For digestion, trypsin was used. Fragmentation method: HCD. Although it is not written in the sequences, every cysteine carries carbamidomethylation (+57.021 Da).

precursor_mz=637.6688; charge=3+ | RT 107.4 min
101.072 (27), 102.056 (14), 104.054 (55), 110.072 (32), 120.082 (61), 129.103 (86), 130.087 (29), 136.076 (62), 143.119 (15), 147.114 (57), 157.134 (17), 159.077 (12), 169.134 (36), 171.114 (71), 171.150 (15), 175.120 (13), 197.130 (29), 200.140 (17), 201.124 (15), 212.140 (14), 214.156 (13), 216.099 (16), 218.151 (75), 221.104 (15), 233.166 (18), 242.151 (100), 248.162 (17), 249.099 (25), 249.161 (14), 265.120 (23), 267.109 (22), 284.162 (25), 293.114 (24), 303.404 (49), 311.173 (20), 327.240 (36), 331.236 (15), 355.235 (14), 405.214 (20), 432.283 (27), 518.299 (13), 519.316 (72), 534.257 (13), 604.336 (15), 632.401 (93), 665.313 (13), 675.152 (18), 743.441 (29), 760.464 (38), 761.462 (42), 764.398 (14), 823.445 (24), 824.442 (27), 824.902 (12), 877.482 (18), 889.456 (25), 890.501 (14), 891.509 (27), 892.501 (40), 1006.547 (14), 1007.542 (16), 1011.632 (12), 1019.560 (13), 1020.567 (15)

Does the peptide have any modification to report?
No reportable modification.

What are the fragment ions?
147.114 = y(1); 218.151 = y(2); 331.236 = y(3); 432.283 = y(4); 519.316 = y(5); 632.401 = y(6); 760.464 = y(7); 891.509 = y(8); 171.114 = b(2); 242.151 = b(3); 355.235 = b(4); 518.299 = b(5); 129.103 = y(1)-H2O; 130.087 = y(1)-NH3; 200.140 = y(2)-H2O; 201.124 = y(2)-NH3; 143.119 = a(2); 214.156 = a(3); 327.240 = a(4); 159.077 = internal-GT; 216.099 = internal-TN; 265.120 = internal-YE-CO; 293.114 = internal-YE; 405.214 = internal-GAIY; 101.072 = immonium Q; 102.056 = immonium E; 104.054 = immonium M; 136.076 = immonium Y

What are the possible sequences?
IGAIYEGTTNMQLSTIAK
Posterior probability: 99%

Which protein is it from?
Short/branched chain specific acyl-CoA dehydrogenase, mitochondrial (CG3902, Q95U46), residues 389 to 406 (not unique: other genes encoding it, 1).

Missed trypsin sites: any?
Count: 0.

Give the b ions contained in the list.
b2, b3, b4 and b5.